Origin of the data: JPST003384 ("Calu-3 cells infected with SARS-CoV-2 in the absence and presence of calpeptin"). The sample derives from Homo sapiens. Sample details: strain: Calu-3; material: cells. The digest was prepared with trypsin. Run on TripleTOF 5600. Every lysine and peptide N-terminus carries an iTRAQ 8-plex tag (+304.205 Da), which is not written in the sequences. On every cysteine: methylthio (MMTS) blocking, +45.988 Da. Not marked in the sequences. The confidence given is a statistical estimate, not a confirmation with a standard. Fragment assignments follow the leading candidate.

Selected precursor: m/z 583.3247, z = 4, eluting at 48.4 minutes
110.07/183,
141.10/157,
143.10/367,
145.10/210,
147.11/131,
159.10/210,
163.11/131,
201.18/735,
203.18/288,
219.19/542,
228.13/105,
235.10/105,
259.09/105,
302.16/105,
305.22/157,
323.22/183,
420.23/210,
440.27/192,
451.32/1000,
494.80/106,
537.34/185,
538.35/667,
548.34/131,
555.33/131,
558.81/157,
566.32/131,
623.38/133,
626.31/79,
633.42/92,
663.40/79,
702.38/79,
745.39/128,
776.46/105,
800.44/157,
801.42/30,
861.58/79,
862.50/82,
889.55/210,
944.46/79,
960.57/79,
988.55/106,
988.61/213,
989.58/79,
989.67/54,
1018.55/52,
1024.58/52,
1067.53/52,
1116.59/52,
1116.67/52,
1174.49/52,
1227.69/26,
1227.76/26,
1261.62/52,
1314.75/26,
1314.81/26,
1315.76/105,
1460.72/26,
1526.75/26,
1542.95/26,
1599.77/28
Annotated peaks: y1 +K 451.32, y2 +S 538.35, y4 +CL 800.44, b2 +SR 548.34, b4 +DL 776.46, b5 +L 889.55, b6 +V 988.61, b6++ 494.80, b7 +Q 1116.67, b9 +QA 1315.76, y3-H2O 633.42, b8-NH3 1227.69
Ranked matches:
1. SRDLLVQQASQCLSK | confident
Bonds covered: 9 of 14 | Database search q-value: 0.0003 | Protein: Heterogeneous nuclear ribonucleoprotein U-like protein 2 (HNRNPUL2, Q1KMD3) | Protein positions: 507-521 | Taxon: Homo sapiens | Measured neutral mass: 2329.270 Da | Order not fixed by the main ion series: S1-R2, D3-L4, Q8-A9, S10-Q11, C12-L13